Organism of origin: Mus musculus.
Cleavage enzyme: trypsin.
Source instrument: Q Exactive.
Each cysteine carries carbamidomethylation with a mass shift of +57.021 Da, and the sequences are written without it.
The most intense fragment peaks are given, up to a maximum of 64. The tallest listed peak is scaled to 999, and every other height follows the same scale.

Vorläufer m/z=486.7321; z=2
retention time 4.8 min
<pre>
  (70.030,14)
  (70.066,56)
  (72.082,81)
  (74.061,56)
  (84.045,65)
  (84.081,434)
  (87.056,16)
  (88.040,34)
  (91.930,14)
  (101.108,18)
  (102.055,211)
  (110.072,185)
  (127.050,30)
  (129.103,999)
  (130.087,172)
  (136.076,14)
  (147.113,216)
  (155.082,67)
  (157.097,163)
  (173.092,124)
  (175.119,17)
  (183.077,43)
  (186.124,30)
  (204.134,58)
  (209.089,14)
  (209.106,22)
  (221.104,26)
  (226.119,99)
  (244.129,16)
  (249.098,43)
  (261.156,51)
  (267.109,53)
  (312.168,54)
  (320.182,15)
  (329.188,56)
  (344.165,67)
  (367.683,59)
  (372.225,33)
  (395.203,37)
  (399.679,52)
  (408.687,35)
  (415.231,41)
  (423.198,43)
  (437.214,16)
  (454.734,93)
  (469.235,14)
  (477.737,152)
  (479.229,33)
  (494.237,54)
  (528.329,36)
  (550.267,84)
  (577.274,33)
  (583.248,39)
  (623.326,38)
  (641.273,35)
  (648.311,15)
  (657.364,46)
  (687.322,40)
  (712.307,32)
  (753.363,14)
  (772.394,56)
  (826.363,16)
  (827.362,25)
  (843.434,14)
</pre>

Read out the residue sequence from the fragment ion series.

Converting the precursor at m/z 486.7321 (2+) to neutral mass gives 971.450 Da.

y ions read from the C-terminal end; the starting point is water plus a proton (19.018):
y1 147.113: +128.095 = K
y2 261.156: +114.043 = N
y4 479.229: +218.073 = possibly A + M(+15.99), or M + S (order not shown)
y5 550.267: +71.038 = A
y6 687.322: +137.055 = H
The whole peptide (MH+) lies 285.13 above the last y ion, matching possibly E + R, or V + W (order not shown)

b ladder as read from the N-terminus, with a proton (1.007) as the base:
b ion 157.097: +156.090 = possibly R, or G + V (order not shown)
b ion 423.198: +266.101 = possibly E + H (order not shown)
b ion 494.237: +71.039 = A
b ion 641.273: +147.036 = M(+15.99)
b ion 712.307: +71.034 = A
MH+ - H2O - last b ion: 242.14 = possibly E + L/I, or K + N (order not shown)

Between the cleavages of b 157.097 and y 687.322, by the precursor mass: 129.05 = E

Together the steps give {156.090}EHAM[Oxidation]ANK, with each open stretch written as its mass.

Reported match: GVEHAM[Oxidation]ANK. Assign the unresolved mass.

The gap of 156.090 is GV, calculated 156.090.
Total: 971.449 Da calculated, 971.450 Da from the precursor.

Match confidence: confident
Peak annotations: [(147.113, "y1"), (261.156, "y2"), (479.229, "y4"), (550.267, "y5"), (687.322, "y6"), (344.165, "y6²⁺"), (408.687, "y7²⁺"), (157.097, "b2"), (423.198, "b4"), (494.237, "b5"), (641.273, "b6"), (712.307, "b7"), (130.087, "y1-NH3"), (244.129, "y2-NH3"), (415.231, "y4-CH4SO"), (623.326, "y6-CH4SO"), (312.168, "y6-CH4SO²⁺"), (399.679, "y7-H2O²⁺"), (577.274, "b6-CH4SO"), (648.311, "b7-CH4SO"), (129.103, "a2"), (395.203, "a4"), (454.734, "prec-CH4SO²⁺"), (249.098, "internal EH-H2O"), (267.109, "internal EH"), (437.214, "internal VEHA"), (72.082, "immonium V"), (84.045, "immonium E-H2O"), (84.081, "immonium K-NH3"), (87.056, "immonium N"), (101.108, "immonium K"), (102.055, "immonium E"), (110.072, "immonium H")]